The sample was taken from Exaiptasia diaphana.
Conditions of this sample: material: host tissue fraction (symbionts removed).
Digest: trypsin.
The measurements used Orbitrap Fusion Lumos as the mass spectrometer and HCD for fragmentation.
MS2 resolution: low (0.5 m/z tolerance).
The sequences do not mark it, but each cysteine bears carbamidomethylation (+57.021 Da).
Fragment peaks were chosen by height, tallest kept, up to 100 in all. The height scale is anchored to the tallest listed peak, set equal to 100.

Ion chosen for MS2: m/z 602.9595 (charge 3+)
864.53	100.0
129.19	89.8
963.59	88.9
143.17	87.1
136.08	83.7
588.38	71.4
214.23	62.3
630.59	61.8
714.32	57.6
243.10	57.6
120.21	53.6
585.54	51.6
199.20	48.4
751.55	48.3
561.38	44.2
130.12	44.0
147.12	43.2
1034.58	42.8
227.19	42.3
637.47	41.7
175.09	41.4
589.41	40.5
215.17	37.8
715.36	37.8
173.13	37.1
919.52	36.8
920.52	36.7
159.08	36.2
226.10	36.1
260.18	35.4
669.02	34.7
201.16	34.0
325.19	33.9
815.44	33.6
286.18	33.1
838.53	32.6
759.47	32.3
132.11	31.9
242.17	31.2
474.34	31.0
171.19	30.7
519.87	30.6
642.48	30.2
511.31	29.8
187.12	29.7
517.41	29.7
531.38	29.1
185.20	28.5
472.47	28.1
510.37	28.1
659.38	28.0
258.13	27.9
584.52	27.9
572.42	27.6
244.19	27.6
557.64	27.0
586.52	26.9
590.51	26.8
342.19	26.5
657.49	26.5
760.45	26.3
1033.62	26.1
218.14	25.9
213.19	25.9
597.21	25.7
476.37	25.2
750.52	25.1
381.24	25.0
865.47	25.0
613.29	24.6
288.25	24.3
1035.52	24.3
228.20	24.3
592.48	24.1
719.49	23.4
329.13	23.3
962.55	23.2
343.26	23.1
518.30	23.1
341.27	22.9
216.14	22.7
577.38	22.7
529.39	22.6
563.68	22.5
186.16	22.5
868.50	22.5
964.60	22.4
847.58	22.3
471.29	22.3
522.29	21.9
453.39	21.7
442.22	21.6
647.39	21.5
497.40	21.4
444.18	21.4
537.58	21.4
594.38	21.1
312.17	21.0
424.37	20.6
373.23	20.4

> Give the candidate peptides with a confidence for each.
DAGHEFGPGTSYGSALIK
Match confidence: firm, 99%
Competing matches: none close

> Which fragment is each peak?
imm. F = 120.21 | y1-H2O = 129.19 | imm. Y = 136.08 | y1 = 147.12 | a2 = 159.08 | b2 = 187.12 | y2-H2O = 242.17 | y2 = 260.18 | b6 2+ = 329.13 | y3 = 373.23 | b4 = 381.24 | y4 = 444.18 | b5 = 510.37 | y5 = 531.38 | y6 = 588.38 | precursor-H2O 3+ = 597.21 | b7 or y14 2+ = 714.32 | y7 = 751.55 | y8 = 838.53 | b9 = 868.50

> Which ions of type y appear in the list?
y1, y2, y3, y4, y5, y6, y7 and y8.

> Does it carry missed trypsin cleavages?
Missed sites: 0.